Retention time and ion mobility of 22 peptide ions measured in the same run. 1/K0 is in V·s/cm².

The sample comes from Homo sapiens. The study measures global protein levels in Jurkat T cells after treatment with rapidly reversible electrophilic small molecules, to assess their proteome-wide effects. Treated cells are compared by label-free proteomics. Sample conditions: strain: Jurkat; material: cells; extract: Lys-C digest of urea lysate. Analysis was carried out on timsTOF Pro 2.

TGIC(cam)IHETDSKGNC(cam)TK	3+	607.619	16.6	0.864
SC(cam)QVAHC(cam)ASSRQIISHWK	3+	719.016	20.9	0.966
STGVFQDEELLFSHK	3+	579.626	36.7	0.839
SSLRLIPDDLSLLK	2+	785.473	40.9	1.059
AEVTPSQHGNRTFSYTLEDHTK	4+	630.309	22.3	0.875
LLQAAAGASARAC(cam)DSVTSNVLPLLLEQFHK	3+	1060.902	45.4	1.263
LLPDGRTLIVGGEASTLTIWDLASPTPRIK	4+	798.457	46.5	1.020
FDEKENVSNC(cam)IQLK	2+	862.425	26.1	1.084
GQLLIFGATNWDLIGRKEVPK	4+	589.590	41.3	0.892
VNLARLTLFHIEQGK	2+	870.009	35.4	1.103
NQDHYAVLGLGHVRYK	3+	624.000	25.5	0.931
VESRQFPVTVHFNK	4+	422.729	26.8	0.761
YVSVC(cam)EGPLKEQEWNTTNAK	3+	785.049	29.0	0.942
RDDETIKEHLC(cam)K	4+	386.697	16.8	0.728
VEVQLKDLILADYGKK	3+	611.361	36.1	0.899
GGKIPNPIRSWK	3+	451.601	24.6	0.820
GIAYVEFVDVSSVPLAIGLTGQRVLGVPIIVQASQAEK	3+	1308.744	56.4	1.086
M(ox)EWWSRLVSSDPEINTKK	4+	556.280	35.1	0.782
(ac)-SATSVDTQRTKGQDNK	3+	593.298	14.0	0.839
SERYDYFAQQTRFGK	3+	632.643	26.5	0.904
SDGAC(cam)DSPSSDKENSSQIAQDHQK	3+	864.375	14.7	0.998
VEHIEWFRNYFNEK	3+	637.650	34.8	0.899